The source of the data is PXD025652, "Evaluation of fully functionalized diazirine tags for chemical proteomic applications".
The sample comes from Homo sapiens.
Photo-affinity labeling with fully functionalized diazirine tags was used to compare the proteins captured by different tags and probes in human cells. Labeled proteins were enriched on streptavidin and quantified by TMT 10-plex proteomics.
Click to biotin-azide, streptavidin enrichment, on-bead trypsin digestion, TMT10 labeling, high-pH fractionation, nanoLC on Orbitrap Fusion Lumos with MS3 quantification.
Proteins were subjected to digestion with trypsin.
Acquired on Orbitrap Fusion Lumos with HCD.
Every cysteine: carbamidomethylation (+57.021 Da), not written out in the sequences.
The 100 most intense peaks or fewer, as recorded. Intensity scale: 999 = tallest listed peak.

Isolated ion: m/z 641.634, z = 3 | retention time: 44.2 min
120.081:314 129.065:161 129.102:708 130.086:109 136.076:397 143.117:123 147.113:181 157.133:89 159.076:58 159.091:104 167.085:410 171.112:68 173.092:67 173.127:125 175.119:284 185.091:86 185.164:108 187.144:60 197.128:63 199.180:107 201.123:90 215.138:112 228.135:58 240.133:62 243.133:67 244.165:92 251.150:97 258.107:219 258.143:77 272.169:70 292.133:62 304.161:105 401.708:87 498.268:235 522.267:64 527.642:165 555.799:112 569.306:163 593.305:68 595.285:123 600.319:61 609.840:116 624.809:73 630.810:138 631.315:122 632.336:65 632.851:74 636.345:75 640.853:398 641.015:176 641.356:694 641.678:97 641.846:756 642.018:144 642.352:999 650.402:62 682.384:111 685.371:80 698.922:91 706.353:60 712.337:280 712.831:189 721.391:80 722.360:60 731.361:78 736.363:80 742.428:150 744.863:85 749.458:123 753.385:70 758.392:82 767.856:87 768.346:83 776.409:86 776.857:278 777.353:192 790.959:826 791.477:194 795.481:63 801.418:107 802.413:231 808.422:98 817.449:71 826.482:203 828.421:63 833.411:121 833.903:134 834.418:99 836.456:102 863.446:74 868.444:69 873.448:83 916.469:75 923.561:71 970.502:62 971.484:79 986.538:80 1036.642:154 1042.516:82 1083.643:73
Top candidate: GAEIEYAM(ox)AYSKAAFER
Certainty: 99%
Modified residues: oxidation on M8; Molecular formula: C85H127N21O28S; Bond coverage: 14 of 16; Precursor neutral mass: 1921.880 Da; Residues the ladder does not order: G1-A2, A14-F15
Fragment assignments: 120.081 = immonium F, 129.065 = b2, 136.076 = immonium Y, 175.119 = y1, 258.107 = b3, 304.161 = y2, 522.267 = y4, 593.305 = y5, 595.285 = y10++, 630.810 = y11++, 631.315 = y11++ M+1, 712.337 = y12++, 721.391 = y6, 744.863 = y13-CH4SO++, 767.856 = y13-H2O++, 768.346 = y13-NH3++, 776.857 = y13++, 777.353 = y13++ M+1, 808.422 = y7, 833.411 = y14++, 971.484 = y8, 1042.516 = y9